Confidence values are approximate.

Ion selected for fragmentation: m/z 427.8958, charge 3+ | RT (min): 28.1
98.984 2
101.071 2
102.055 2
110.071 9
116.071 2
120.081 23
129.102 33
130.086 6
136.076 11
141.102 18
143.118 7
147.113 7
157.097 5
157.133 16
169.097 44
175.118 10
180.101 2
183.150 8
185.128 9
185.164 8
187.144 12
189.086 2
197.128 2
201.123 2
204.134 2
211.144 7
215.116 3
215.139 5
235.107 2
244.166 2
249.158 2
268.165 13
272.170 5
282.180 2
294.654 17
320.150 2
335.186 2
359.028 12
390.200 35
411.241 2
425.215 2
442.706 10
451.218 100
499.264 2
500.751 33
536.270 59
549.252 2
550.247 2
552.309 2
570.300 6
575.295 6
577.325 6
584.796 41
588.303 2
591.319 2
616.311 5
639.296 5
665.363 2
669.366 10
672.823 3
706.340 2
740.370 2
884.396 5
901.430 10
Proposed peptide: LPAVPSEC[Carbamidomethyl]RPR (high)
Chemical formula: C54H92N18O16S
Calculated mass: 1280.6659 Da
Residues the ladder does not order: P5-E7, C8-R9
Peak annotations:
102.055: Imm-E
141.102: PA-28 internal
169.097: PA internal
175.118: y1
183.150: a2
197.128: VP internal
211.144: b2
268.165: PAV internal
272.170: y2
282.180: b3
294.654: y4^2
390.200: y10^3
411.241: y3-17
442.706: y7-17^2
451.218: y7^2
500.751: y8^2
536.270: y9^2
584.796: y10^2
588.303: y4
884.396: y7-17
901.430: y7

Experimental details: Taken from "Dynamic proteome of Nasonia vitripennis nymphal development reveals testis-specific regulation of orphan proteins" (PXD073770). Organism: Nasonia vitripennis. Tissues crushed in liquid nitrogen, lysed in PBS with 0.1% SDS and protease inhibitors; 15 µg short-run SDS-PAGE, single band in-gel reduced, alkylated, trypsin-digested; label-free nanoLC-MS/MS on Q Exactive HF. Protease for the digest: trypsin. Acquired on Q Exactive HF.